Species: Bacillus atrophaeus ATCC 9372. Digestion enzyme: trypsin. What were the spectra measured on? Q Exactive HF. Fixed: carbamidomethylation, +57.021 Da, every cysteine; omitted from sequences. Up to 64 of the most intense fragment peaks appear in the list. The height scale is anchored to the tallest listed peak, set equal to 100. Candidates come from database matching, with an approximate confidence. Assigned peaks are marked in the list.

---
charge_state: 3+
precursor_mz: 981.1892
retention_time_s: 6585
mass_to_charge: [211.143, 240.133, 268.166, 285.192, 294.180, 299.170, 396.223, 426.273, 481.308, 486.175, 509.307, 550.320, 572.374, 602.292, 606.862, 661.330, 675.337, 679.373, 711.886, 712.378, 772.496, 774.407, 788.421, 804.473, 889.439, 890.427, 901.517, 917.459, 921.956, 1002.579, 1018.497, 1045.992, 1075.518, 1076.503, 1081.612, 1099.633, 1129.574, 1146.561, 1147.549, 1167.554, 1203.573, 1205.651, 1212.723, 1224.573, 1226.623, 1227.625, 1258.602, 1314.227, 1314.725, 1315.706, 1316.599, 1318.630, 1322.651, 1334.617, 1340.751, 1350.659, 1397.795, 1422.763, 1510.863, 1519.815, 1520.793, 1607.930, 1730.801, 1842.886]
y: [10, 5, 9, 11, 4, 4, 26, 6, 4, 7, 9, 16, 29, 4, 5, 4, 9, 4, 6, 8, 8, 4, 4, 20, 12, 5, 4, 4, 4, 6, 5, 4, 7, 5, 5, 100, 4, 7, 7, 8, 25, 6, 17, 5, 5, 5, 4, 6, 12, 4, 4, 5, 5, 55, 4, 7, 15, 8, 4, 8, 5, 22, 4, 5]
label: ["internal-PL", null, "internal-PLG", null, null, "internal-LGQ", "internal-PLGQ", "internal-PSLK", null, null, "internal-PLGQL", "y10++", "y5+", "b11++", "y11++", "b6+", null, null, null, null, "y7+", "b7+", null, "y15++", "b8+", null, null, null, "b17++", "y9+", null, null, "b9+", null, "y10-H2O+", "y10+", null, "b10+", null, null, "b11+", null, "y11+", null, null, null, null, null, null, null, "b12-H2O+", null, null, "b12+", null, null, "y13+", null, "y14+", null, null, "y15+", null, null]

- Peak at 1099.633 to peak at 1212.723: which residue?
  The match is leucine or isoleucine (L/I): gap 113.090, residue mass 113.084.

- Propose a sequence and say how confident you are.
  - KFQAGELDWAGMPLGQLPTESLPSLKK (very strong, 99%)

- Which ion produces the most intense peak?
  The ion y10+ gives the peak at m/z 1099.633; it corresponds to the last 10 residues (PTESLPSLKK), charge 1+.

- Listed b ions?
  b6, b7, b8, b9, b10, b11, b12 and b17.

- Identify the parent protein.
  Oligopeptide ABC transporter (Binding lipoprotein) (BATR1942_03350, A0ABM5LUU7), residues 262 to 288.

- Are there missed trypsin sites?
  Uncut after K1 and K26; total 2.